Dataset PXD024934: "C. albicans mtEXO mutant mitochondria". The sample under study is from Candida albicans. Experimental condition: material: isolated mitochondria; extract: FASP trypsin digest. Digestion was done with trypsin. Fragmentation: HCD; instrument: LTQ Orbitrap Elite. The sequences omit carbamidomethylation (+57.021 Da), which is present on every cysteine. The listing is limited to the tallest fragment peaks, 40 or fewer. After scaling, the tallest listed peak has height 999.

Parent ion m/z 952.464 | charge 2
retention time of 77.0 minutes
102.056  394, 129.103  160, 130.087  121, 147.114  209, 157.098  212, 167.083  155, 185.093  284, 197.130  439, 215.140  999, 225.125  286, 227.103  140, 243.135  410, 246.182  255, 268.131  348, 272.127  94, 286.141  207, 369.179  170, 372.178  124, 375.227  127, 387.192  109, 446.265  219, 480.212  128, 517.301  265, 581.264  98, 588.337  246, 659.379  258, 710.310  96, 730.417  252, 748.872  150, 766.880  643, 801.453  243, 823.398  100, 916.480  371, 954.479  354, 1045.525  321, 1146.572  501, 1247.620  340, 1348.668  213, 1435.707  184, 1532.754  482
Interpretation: EIEPSTTTEDAAAAAAEVK (prob. 99%)
Modifications: none
Elemental formula: C79H130N20O34
Bond coverage: 17 of 18
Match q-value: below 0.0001
From protein: Uncharacterized protein (CAALFM_C602330WA, A0A1D8PPV6)
Protein's organism: Candida albicans
Order taken from the database: E1-I2
Ions assigned:
102.056  394 a1, 129.103  160 y1-18, 130.087  121 y1-17, 147.114  209 y1, 157.098  212 int PS-28, 167.083  155 int PS-18, 185.093  284 int PS, 197.130  439 ?, 215.140  999 a2, 225.125  286 b2-18, 227.103  140 int EP, 243.135  410 b2, 246.182  255 y2, 268.131  348 int PST-18, 272.127  94 int AAE, 286.141  207 int PST, 369.179  170 ?, 372.178  124 b3, 375.227  127 y3, 387.192  109 int PSTT, 446.265  219 y4, 480.212  128 ?, 517.301  265 y5, 581.264  98 ?, 588.337  246 y6, 659.379  258 y7, 710.310  96 ?, 730.417  252 y8, 748.872  150 ?, 766.880  643 y16^2+, 801.453  243 y9, 823.398  100 ?, 916.480  371 y10, 954.479  354 ?, 1045.525  321 y11, 1146.572  501 y12, 1247.620  340 y13, 1348.668  213 y14, 1435.707  184 y15, 1532.754  482 y16